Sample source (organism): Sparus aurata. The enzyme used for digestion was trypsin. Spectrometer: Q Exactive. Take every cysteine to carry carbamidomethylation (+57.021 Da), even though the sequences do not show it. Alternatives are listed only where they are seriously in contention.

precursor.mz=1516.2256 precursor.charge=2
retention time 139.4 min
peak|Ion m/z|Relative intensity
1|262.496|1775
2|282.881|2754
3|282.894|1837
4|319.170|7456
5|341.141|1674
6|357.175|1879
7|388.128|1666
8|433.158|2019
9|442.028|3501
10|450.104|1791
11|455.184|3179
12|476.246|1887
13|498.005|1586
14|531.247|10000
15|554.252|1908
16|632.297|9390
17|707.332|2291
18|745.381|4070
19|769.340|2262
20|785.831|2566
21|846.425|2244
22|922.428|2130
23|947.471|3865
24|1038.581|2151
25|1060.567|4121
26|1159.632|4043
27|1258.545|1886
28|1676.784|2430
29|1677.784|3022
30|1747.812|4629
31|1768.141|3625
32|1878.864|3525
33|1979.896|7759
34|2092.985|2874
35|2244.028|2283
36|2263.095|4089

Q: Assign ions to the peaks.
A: 319.170 [y3+ +SGR]; 531.247 [y5+ +PD]; 632.297 [y6+ +T]; 745.381 [y7+ +L]; 846.425 [y8+ +T]; 947.471 [y9+ +T]; 1060.567 [y10+ +L]; 1159.632 [y11+ +V]; 1676.784 [y15+]; 1747.812 [y16+ +A]; 1878.864 [y17+ +M]; 1979.896 [y18+ +T]; 2092.985 [y19+ +I]; 2263.095 [y21+ +GL]; 769.340 [b7+]; 922.428 [b9-NH3+]; 341.141 [internal NPE]; 455.184 [internal NPEN]; 554.252 [internal PENNV]; 1677.784 [y15+ 13C]

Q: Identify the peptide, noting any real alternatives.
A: TNPENNVGLITMANNCEVLTTLTPDSGR
Conf.: near certain

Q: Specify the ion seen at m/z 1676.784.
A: The identity of the m/z 1676.784 peak is y15+: the last 15 residues (NNCEVLTTLTPDSGR), charge 1+.

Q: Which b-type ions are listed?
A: b7.